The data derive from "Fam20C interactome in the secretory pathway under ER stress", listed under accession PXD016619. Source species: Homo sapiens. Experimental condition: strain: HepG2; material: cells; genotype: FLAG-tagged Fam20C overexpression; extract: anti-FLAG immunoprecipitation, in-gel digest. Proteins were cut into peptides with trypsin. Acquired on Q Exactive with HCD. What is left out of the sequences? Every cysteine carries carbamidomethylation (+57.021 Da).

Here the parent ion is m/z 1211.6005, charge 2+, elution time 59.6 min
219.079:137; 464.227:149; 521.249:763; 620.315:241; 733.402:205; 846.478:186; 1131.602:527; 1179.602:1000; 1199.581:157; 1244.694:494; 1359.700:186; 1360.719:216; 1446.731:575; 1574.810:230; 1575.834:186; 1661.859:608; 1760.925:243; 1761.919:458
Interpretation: AM[Oxidation]QDAEVSKSDIGEVILVGGMTR, high
Elemental formula: C100H172N28O37S2
Calculated monoisotopic mass: 2421.1880 Da
Precursor mass error: -0.6 ppm
Bond coverage: 12 of 22
Neutral mass: 2421.186 Da
Order taken from the database: A1-M2, Q3-E6, S8-K9, G13-V15, G20-R23
Fragment ions: 464.227 -> y4, 521.249 -> y5, 620.315 -> y6, 733.402 -> y7, 846.478 -> y8, 1131.602 -> y11, 1244.694 -> y12, 1359.700 -> y13, 1446.731 -> y14, 1661.859 -> y16, 1760.925 -> y17, 219.079 -> b2, 1179.602 -> parent-CH4SO²⁺, 1761.919 -> y17 M+1